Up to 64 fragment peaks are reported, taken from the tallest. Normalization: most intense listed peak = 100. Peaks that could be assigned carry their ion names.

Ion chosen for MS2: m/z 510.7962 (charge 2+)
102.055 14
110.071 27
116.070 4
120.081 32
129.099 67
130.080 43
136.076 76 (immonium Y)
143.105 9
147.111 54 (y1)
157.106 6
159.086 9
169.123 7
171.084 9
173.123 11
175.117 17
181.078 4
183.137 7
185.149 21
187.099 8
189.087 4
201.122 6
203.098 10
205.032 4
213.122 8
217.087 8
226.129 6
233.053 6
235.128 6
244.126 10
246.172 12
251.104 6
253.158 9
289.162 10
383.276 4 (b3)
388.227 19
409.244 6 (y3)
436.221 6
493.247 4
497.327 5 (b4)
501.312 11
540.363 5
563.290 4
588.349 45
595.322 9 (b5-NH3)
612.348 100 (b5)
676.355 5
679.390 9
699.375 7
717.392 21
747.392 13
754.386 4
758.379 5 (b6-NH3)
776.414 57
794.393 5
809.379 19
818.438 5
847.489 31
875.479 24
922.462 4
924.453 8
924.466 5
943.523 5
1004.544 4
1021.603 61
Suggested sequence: RLINDYVK, probability 0.90
Modified residues: none
Error: +1.4 ppm
Matched intensity: 25%
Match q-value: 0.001
Neutral mass: 1019.578 Da

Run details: Peptides were generated by digestion with trypsin.